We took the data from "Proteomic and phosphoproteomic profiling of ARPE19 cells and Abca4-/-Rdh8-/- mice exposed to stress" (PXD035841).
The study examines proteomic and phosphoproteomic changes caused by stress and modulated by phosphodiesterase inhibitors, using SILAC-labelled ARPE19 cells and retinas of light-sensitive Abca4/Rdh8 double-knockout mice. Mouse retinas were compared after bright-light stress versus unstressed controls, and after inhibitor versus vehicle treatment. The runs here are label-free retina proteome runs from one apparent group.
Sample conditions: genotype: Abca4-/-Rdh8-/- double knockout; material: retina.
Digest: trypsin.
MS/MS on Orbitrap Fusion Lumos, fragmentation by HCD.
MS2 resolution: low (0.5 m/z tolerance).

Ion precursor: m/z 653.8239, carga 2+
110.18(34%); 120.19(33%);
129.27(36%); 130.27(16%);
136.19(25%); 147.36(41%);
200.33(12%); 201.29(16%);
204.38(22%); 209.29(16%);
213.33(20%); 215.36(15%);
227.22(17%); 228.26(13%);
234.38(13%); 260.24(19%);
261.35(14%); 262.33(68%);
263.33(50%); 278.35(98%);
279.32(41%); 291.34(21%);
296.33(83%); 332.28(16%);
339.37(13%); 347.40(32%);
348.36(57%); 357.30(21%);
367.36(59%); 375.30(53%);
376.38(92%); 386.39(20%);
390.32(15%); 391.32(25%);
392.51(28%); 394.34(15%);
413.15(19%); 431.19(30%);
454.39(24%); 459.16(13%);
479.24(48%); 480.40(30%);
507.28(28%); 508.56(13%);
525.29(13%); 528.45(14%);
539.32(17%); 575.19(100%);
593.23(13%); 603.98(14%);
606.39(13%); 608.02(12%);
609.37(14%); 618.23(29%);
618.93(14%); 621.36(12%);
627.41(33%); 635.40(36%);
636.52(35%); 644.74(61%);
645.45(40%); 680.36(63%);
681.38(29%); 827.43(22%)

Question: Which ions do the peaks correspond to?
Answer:
  110.18 immonium H
  120.19 immonium F
  129.27 y1-H2O
  136.19 immonium Y
  147.36 y1
  204.38 y2
  278.35 b3-H2O
  291.34 y3
  296.33 b3
  339.37 a4
  367.36 b4
  454.39 y4
  575.19 y10²⁺
  627.41 b6
  644.74 prec-H2O²⁺
  680.36 y6
  681.38 y6 iso1
  827.43 y7

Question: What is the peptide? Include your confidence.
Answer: ASHALFPEYSGK
Posterior probability: 99%
Other candidates: none in contention